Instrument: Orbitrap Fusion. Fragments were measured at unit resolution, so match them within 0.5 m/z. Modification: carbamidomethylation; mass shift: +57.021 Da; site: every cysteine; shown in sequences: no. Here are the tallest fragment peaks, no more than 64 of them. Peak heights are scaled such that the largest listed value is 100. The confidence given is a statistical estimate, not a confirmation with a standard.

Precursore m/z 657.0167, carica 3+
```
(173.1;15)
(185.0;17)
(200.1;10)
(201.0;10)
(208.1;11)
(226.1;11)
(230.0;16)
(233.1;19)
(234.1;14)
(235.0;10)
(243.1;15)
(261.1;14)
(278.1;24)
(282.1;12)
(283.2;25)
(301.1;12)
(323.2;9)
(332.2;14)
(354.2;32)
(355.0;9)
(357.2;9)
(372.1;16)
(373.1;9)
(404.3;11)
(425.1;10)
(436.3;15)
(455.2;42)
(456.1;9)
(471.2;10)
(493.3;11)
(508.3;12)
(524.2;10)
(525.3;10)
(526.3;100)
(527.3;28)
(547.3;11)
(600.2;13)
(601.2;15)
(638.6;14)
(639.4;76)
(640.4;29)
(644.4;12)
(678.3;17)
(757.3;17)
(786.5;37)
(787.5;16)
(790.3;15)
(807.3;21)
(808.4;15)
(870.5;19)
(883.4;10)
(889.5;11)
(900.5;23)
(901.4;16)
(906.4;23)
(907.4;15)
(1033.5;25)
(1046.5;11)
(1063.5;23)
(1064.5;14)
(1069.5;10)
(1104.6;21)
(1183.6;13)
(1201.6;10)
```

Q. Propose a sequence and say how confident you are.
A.
- AK(+8.01)DINQEVYNFLATAGAK(+8.01), probability 0.99

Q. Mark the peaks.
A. 226.1 [y2+]; 283.2 [y3+]; 354.2 [y4+]; 455.2 [y5+]; 526.3 [y6+]; 639.4 [y7+]; 786.5 [y8+]; 900.5 [y9+]; 1063.5 [y10+]; 208.1 [b2+]; 323.2 [b3+]; 436.3 [b4+]; 678.3 [b6+]; 807.3 [b7+]; 404.3 [b7++]; 906.4 [b8+]; 1069.5 [b9+]; 1183.6 [b10+]; 508.3 [y6-H2O+]; 883.4 [y9-NH3+]; 1046.5 [y10-NH3+]; 790.3 [b7-NH3+]; 355.0 [y4+ isotope]; 456.1 [y5+ isotope]; 527.3 [y6+ isotope]; 640.4 [y7+ isotope]; 787.5 [y8+ isotope]; 901.4 [y9+ isotope]; 907.4 [b8+ isotope]; 1064.5 [y10+ isotope]

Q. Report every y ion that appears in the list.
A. y2, y3, y4, y5, y6, y7, y8, y9 and y10.

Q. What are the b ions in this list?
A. b2, b3, b4, b6, b7, b8, b9 and b10.